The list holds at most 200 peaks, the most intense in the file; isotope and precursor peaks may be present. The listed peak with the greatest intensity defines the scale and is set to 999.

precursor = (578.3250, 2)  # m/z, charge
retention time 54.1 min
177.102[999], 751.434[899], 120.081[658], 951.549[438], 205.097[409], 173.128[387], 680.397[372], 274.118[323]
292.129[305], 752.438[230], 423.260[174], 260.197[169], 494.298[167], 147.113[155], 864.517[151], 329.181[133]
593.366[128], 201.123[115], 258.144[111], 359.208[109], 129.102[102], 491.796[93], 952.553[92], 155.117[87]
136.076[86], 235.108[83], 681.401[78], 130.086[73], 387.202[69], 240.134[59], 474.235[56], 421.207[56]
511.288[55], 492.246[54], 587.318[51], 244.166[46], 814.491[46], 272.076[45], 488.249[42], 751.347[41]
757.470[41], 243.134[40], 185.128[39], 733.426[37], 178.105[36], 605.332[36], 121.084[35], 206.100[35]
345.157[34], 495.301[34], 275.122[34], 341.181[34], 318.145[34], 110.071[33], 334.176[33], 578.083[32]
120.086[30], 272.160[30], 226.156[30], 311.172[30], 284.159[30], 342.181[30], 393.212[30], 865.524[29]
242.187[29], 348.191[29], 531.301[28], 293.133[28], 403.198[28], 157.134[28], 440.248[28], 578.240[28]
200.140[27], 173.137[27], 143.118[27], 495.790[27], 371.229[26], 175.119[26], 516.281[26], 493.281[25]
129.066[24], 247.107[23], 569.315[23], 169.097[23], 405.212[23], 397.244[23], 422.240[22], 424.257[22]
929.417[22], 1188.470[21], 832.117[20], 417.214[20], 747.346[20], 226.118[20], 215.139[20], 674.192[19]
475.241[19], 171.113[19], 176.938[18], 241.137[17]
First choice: GFSIASVAYLK [almost certain]
Formula: C55H86N12O15 | Monoisotopic mass: 1154.6336 Da | Mass error: +1.6 ppm | Explained intensity: 81% | Cleavages seen: 9 of 10 | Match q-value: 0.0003
Annotation:
177.102  a2
751.434  y7
120.081  immonium F
951.549  y9
205.097  b2
173.128  internal-SI-CO
680.397  y6
274.118  b3-H2O
292.129  b3
752.438  y7 iso1
423.260  y3
260.197  y2
494.298  y4
147.113  y1
864.517  y8
329.181  internal-ASVA
593.366  y5
201.123  internal-SI
258.144  internal-ASV
129.102  y1-H2O
952.553  y9 iso1
136.076  immonium Y
235.108  internal-FS
681.401  y6 iso1
130.086  y1-NH3
387.202  b4-H2O
240.134  internal-ASV-H2O
421.207  internal-SVAY
185.128  internal-IA
733.426  y7-H2O
178.105  a2 iso1
121.084  immonium F iso1
206.100  b2 iso1
495.301  y4 iso1
275.122  b3-H2O iso1
334.176  internal-VAY
272.160  internal-SIA
865.524  y8 iso1
242.187  y2-H2O
348.191  internal-FSI
293.133  b3 iso1
157.134  internal-IA-CO
143.118  internal-VA-CO
371.229  internal-IASV
569.315  parent-H2O²⁺
405.212  b4
171.113  internal-VA
241.137  internal-ASV-H2O iso1

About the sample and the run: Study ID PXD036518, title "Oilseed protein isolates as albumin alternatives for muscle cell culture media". The sample: organism: Brassica napus; material: rapeseed protein isolate; extract: alkaline extraction, acid precipitation, soluble at pH 7.2, ultrafiltration 3 kDa. Protease: trypsin. Acquisition details: instrument Orbitrap Exploris 480, fragmentation HCD.